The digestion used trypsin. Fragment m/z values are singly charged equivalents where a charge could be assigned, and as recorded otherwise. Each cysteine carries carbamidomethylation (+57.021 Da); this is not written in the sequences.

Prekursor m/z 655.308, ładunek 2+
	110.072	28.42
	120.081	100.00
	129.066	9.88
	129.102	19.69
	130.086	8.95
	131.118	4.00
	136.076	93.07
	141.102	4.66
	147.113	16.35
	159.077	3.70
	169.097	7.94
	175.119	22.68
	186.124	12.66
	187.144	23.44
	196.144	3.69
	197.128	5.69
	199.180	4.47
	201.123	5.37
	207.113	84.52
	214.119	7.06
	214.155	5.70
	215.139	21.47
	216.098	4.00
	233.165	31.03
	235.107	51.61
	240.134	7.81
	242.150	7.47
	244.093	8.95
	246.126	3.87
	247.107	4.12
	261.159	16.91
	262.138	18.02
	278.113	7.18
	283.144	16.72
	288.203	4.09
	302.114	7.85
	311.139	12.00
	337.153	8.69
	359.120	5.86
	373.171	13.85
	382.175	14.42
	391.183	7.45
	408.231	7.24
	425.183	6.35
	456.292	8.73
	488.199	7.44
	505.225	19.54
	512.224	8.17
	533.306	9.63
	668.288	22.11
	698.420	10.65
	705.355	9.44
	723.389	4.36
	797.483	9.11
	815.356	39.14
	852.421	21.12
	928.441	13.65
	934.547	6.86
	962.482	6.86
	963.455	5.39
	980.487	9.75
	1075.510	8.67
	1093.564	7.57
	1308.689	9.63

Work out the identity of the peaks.
y1+ at 147.113; y2+ at 262.138; y3+ at 391.183; y4+ at 505.225; y5+ at 668.288; y6+ at 815.356; y7+ at 928.441; y8+ at 1075.510; b2+ at 235.107; b3+ at 382.175; y1-H2O+ at 129.102; y1-NH3+ at 130.086; y3-H2O+ at 373.171; y4-NH3+ at 488.199; a2+ at 207.113; int(NE-CO) at 216.098; int(FI-CO) at 233.165; int(NE) at 244.093; int(FI) at 261.159; int(YN) at 278.113; int(YF-CO) at 283.144; int(YF) at 311.139; int(NED) at 359.120; int(FIF) at 408.231; int(FYN) at 425.183; F immonium at 120.081; Y immonium at 136.076

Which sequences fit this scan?
1. AYFIFYNEDK (confidence 0.99)